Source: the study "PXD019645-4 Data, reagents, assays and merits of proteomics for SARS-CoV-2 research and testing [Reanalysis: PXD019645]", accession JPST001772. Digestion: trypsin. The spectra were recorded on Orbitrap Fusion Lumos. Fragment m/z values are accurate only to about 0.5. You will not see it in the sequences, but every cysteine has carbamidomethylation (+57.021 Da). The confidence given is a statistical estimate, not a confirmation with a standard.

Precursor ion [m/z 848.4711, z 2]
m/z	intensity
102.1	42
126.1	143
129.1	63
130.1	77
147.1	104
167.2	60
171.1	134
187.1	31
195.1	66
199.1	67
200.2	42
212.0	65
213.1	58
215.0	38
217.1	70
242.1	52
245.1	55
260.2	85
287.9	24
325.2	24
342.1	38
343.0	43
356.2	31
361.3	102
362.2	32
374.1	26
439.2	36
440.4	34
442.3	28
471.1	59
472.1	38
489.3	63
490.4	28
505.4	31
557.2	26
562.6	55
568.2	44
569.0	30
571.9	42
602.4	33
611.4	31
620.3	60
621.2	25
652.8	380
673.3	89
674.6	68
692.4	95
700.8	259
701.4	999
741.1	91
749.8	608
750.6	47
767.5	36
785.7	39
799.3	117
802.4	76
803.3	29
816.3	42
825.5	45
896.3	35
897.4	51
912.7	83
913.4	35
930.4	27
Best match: VVPPPFEQEALQTLK
Estimated confidence: 99%
Other possibilities: none
Molecular formula: C79H126N18O23; Calculated mass: 1694.9243 Da; Matched intensity: 42%; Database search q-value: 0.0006; Observed mass: 1694.928 Da
Fragment matches: 129.1 -> y1-H2O, 130.1 -> y1-NH3, 147.1 -> y1, 171.1 -> a2, 199.1 -> b2, 260.2 -> y2, 361.3 -> y3, 362.2 -> y3 isotope, 489.3 -> y4, 602.4 -> y5, 652.8 -> y11^2, 673.3 -> y6, 700.8 -> y12^2, 749.8 -> y13^2, 799.3 -> y14^2, 802.4 -> y7, 803.3 -> y7 isotope